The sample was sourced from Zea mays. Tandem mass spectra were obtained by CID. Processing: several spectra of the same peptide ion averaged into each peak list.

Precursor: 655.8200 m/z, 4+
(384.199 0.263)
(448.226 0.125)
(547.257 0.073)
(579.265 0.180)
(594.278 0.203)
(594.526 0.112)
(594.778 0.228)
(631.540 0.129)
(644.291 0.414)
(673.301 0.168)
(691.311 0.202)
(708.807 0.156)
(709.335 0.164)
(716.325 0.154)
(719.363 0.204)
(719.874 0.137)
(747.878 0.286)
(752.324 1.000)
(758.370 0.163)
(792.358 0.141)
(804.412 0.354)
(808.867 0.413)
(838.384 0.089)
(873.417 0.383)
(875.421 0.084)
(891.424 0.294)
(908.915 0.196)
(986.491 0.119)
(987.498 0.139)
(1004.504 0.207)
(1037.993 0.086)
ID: VFHYGSISLISEPC[+57.0215]RSAHMAAMR - high, 99%
Formula: C113H178N34O32S3; Theoretical neutral mass: 2619.2509 Da; Bonds covered: 13 of 22; Protein match: Fructokinase-2 (FRK2, Q6XZ78); Stretches of unproven order: V1-F2, G5-S6, P13-A17, A20-R23
Peak annotations: 384.199 b3, 448.226 y4, 547.257 b4, 579.265 y5, 594.278 y21 4+, 594.526 y21 4+ M+1, 594.778 y21 4+ M+2, 644.291 y11 2+, 673.301 b6-H2O, 691.311 b6, 708.807 y12 2+, 716.325 y6, 752.324 y13 2+, 808.867 y14 2+, 873.417 b8-H2O, 891.424 b8, 908.915 y16 2+, 986.491 b9-H2O, 987.498 b9-H2O M+1, 1004.504 b9